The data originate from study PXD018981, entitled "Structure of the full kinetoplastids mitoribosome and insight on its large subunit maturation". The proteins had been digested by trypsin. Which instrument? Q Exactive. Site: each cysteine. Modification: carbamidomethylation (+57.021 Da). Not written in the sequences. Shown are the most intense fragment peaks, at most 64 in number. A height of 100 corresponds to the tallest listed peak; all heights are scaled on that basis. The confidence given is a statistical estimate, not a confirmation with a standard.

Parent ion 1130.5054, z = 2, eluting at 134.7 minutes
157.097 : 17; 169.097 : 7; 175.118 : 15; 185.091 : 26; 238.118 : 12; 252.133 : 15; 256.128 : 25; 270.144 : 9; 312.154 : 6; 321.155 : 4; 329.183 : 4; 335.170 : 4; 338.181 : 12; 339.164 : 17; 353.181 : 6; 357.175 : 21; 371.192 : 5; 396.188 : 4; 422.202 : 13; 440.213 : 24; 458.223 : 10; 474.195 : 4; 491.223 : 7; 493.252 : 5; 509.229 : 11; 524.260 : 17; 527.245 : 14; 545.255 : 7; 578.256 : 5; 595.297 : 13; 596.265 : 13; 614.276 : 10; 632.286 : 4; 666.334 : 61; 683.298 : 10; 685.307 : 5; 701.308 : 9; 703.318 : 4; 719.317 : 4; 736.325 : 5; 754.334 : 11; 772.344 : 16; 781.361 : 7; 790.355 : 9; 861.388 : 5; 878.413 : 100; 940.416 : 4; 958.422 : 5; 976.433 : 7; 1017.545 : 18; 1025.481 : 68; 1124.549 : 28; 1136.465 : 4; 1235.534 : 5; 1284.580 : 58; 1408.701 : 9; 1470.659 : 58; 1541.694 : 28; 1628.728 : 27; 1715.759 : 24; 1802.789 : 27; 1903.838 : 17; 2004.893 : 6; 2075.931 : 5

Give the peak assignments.
y1 +R at 175.118; y2 +Y at 338.181; y3 +W at 524.260; y4 +A at 595.297; y5 +A at 666.334; y6 +D at 781.361; y7 +P at 878.413; y8 +F at 1025.481; y9 +V at 1124.549; y10 +C at 1284.580; y11 +W at 1470.659; y12 +A at 1541.694; y13 +S at 1628.728; y14 +S at 1715.759; y15 +S at 1802.789; y16 +T at 1903.838; y17 +T at 2004.893; y18 +A at 2075.931; b2 +SP at 185.091; b3 +A at 256.128; b4 +T at 357.175; b5 +T at 458.223; b6 +S at 545.255; b7 +S at 632.286; b8 +S at 719.317; b9 +A at 790.355; b10 +W at 976.433; b11 +C at 1136.465; b12 +V at 1235.534; y2-NH3 at 321.155; y7-NH3 at 861.388; b3-H2O at 238.118; b4-H2O at 339.164; b5-H2O at 440.213; b6-H2O at 527.245; b7-H2O at 614.276; b8-H2O at 701.308; b9-H2O at 772.344; b10-H2O at 958.422; a2 at 157.097; a4 at 329.183; internal-PA at 169.097; internal-PAT-H2O at 252.133; internal-PAT at 270.144; internal-PATT at 371.192

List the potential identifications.
SPATTSSSAWCVFPDAAWYR
Probability correct: 99%

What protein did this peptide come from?
Uncharacterized protein (LtaPh_1612200, A0A640KCQ4, Leishmania tarentolae), residues 577 to 596.

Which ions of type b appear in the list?
b2, b3, b4, b5, b6, b7, b8, b9, b10, b11 and b12.